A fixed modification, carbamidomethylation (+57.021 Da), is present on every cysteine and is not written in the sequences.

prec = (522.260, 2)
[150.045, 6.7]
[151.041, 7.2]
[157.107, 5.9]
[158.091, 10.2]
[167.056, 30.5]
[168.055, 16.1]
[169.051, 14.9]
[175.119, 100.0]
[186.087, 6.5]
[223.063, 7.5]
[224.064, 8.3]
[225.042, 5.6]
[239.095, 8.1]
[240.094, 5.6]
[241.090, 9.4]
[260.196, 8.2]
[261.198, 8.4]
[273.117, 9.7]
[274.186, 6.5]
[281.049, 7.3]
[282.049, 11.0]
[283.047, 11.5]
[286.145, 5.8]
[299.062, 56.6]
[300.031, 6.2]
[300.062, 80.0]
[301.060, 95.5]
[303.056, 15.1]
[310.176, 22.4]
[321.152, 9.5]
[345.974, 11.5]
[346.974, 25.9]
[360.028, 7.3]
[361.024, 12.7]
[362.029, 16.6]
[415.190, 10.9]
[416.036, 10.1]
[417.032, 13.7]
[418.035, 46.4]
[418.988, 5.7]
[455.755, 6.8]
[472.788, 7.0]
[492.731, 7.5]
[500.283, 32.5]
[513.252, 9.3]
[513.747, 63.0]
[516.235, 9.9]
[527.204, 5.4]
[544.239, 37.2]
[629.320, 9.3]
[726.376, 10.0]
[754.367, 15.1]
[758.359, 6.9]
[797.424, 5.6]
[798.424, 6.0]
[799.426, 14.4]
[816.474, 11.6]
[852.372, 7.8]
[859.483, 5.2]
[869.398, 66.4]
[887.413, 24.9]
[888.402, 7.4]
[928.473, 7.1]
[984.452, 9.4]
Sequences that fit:
#1 REEEPIDR (very high, 99%)
Elemental formula: C42H70N14O17; Calculated monoisotopic mass: 1042.5043 Da; Matched intensity: 38%; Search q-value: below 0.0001; Organism: Aquifex aeolicus; Measured neutral mass: 1042.505 Da; Order not shown by the fragments: none
Annotated peaks:
y1 +R	175.119
y4 +PID	500.283
y5 +E	629.320
y6 +E	758.359
y7 +E	887.413
b2 +RE	286.145
b3 +E	415.190
b4 +E	544.239
b5(2+) +P	321.152
b6 +I	754.367
b7 +D	869.398
y1-H2O	157.107
y1-NH3	158.091
y2-NH3	273.117
b4-NH3	527.204
b7-NH3	852.372
a6	726.376
precursor-H2O(2+)	513.252
precursor-NH3(2+)	513.747

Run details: This sample is of Aquifex aeolicus origin. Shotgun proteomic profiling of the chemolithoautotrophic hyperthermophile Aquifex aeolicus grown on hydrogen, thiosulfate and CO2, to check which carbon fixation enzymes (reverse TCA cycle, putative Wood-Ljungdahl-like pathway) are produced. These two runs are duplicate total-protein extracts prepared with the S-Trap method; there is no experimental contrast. The peptides come from proteins digested with trypsin. Spectra were acquired by HCD fragmentation; the instrument was Q Exactive.